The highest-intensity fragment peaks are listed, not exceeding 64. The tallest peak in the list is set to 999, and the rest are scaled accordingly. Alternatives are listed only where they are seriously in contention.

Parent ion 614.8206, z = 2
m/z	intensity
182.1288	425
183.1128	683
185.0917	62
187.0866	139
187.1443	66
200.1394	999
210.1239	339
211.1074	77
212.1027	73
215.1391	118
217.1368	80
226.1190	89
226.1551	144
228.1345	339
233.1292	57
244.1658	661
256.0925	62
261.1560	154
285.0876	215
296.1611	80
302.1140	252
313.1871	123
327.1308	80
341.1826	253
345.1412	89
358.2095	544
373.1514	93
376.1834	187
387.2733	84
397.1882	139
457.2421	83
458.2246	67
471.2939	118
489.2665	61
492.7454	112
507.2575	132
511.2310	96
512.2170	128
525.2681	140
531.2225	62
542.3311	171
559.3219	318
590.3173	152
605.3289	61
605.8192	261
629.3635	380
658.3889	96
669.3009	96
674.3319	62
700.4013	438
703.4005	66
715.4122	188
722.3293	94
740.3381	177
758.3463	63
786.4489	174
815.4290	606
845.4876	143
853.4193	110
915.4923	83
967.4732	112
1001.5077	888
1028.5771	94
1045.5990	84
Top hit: QVWDASAINPK - 99%
Mods: none
Precursor error: +1.5 ppm
Intensity explained: 61%
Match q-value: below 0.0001
From protein: Sulfur oxidation protein SoxX (soxX, Q8KDN0)
Precursor neutral mass: 1227.627 Da
Order taken from the database: Q1-V2, P10-K11
Peak labels:
a2: 200.14
y9: 1001.51
y2: 244.17
y8: 815.43
y3: 358.21
y7: 700.40
y6: 629.36
b2-H2O: 210.12
b2: 228.13
prec-H2O++: 605.82
y3-NH3: 341.18
internal-WD: 302.11
b7-H2O: 740.34
y5: 542.33
y2-H2O: 226.16
b3-NH3: 397.19
b4-NH3: 512.22
y4: 471.29
y9-NH3++: 492.75
b9-H2O: 967.47
b8-H2O: 853.42
b4-H2O: 511.23
b6-H2O: 669.30
internal-WDA: 373.15
internal-DASA: 345.14
b2-NH3: 211.11
internal-NP: 212.10
b7: 758.35
Probably co-isolated: LMAHDENNEAGVGDLVR (3+), giving y3 387.27, y5 559.32, y6 658.39, y7 715.41, y8 786.45, y9 915.49

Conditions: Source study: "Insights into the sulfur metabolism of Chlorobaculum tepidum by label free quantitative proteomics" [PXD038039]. Source species: Chlorobaculum tepidum TLS. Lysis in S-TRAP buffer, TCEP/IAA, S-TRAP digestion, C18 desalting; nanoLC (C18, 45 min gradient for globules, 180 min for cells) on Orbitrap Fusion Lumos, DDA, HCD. Experimental condition: material: whole cell lysate; time: 20 hours post incubation. The protein sample was treated with trypsin for digestion. Note that fragmentation was by HCD.